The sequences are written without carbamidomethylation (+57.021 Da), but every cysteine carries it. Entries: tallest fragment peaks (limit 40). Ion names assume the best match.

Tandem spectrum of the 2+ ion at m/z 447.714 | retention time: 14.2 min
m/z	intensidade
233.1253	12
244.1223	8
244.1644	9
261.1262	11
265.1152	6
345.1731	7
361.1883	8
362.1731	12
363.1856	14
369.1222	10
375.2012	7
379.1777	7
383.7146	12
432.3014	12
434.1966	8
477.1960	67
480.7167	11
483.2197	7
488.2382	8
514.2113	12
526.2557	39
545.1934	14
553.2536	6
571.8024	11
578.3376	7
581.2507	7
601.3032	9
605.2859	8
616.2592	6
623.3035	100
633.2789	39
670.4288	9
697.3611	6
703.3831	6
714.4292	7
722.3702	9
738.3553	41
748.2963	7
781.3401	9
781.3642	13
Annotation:
| m/z | ion |
|---|---|
| 363.1856 | y3+ |
| 526.2557 | y4+ |
| 623.3035 | y5+ |
| 722.3702 | y6+ |
| 633.2789 | b6+ |
| 345.1731 | y3-H2O+ |
| 605.2859 | y5-H2O+ |
| 362.1731 | internal PYT |
| 477.1960 | internal PYTD |
Top candidate: GDVPYTDK
Confidence in the match: secure
Mods: none | Molecular formula: C39H59N9O15 | Theoretical neutral mass: 893.4131 Da | Share of listed intensity explained: 49% | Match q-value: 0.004 | Precursor neutral mass: 893.413 Da | Stretches of unproven order: G1-D2, D7-K8

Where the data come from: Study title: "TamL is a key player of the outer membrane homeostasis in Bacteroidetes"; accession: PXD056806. Sample species: Flavobacterium johnsoniae. Sample conditions: medium: CYE medium. Enzyme: trypsin. Which instrument? timsTOF Pro.